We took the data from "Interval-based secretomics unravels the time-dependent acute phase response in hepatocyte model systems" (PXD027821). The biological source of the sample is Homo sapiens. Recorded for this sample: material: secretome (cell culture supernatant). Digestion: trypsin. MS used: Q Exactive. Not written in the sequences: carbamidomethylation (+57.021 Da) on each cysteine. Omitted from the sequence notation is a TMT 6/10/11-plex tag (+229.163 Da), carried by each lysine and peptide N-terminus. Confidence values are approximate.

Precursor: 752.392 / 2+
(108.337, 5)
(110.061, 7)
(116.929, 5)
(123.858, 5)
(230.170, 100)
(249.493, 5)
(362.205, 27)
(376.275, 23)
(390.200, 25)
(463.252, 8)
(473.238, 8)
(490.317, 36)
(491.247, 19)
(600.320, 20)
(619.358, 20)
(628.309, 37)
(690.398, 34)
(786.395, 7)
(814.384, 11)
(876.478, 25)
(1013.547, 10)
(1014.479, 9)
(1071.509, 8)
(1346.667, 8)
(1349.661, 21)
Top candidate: CTHWAEGGK [0.99]
Chemical formula: C60[13C]8H104N16[15N]2O18S
Monoisotopic mass: 1502.7706 Da
Explained intensity: 87%
Backbone bonds with an ion: 7 of 8
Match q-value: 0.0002
From protein: C-1-tetrahydrofolate synthase, cytoplasmic (MTHFD1, P11586)
Protein positions: 785-793
Species: Homo sapiens
Neutral mass: 1502.769 Da
Residues whose order the peaks leave open: none
Fragment assignments:
cleaved tag 230.170
a1 362.205
y1 376.275
b1 390.200
a2 463.252
b2-H2O 473.238
y3 490.317
b2 491.247
a3 600.320
y4 619.358
b3 628.309
y5 690.398
a4 786.395
b4 814.384
y6 876.478
y7 1013.547
b6 1014.479